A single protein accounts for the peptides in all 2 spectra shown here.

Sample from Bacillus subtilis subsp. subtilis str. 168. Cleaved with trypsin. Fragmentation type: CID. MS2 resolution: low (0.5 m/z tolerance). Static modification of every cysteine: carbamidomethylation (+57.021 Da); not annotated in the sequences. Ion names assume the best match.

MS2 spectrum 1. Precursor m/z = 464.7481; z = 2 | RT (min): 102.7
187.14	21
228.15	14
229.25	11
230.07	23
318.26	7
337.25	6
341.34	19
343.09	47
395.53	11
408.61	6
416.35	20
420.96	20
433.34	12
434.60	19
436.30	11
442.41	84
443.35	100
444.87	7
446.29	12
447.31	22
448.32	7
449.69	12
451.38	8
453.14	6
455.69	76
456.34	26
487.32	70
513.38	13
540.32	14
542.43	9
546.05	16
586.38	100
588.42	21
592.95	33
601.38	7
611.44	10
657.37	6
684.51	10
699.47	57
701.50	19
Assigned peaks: y6+ at 586.38, b3+ at 442.41, precursor-H2O++ at 455.69, y5+ at 487.32, y7+ at 699.47, b2+ at 343.09, b1+ at 230.07, y4+ at 416.35, b4+ at 513.38
Leading candidate: (carb)-WLVAPGDK
Assignment confidence: 90%

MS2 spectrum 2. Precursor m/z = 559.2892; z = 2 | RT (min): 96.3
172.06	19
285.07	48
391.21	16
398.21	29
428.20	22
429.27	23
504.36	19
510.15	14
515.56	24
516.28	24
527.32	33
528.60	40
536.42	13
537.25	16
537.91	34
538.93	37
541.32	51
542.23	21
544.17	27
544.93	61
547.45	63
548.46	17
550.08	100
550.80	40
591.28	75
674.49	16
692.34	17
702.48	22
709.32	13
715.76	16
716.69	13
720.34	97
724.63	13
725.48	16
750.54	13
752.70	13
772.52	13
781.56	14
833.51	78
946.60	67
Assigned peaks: precursor-H2O++ at 550.08, y6+ at 720.34, y7+ at 833.51, y5+ at 591.28, y8+ at 946.60, b2+ at 285.07, b4+ at 527.32, b3+ at 398.21, b1+ at 172.06, y4+ at 504.36, y3+ at 391.21, b6-H2O+ at 709.32
Leading candidate: (carb)-QILESIDEK
Assignment confidence: 90%

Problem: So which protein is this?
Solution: Lipoamide acyltransferase component of branched-chain alpha-keto acid dehydrogenase complex (bfmBB, P37942).

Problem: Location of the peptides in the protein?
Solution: WLVAPGDK (23-30), QILESIDEK (412-420).

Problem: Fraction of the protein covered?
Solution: They cover 4% of the protein, 17 of its 424 residues.